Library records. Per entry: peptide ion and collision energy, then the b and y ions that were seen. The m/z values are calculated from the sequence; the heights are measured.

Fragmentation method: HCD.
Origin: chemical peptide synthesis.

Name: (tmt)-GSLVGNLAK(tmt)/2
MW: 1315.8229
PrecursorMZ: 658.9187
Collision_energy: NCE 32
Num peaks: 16
287.192 19 b1
374.224 32 b2
376.276 57 y1
447.313 48 y2
487.308 68 b3
560.397 21 y3
586.376 65 b4
643.398 19 b5
674.440 17 y4
731.461 100 y5
757.441 40 b6
830.530 42 y6
870.525 38 b7
941.562 36 b8
943.614 16 y7
1030.646 12 y8

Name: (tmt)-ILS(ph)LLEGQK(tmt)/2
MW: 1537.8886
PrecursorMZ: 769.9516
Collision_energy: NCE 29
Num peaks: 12
343.254 100 b1
376.276 53 y1
456.338 71 b2
504.334 13 y2
561.356 99 y3
690.398 58 y4
803.482 45 y5
849.505 29 b5
916.567 57 y6
978.547 25 b6
1163.627 12 b8
1196.649 9 y8

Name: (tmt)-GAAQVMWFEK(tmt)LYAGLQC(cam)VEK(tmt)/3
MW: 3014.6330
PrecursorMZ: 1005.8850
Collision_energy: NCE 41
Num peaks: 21
120.081 6 imm(F)
287.192 27 b1
358.229 39 b2
376.276 73 y1
429.266 39 b3
505.318 24 y2
557.324 100 b4
604.387 17 y3
656.393 67 b5
764.417 24 y4
787.433 55 b6
803.944 39 b10++
860.486 18 b11++
892.476 14 y5
973.513 21 b7
1005.560 9 y6
1062.582 19 y7
1120.581 10 b8
1133.619 14 y8
1249.624 11 b9
1296.682 10 y9

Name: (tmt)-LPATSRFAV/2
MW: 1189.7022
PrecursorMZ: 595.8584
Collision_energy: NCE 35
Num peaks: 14
118.086 2 y1
189.123 4 y2
343.254 65 b1
424.735 3 y8++
428.266 18 b6++
440.307 1 b2
501.800 3 b7++
511.344 6 b3
537.319 6 b8++
612.392 8 b4
680.373 3 y6
699.424 3 b5
751.410 4 y7
848.462 100 y8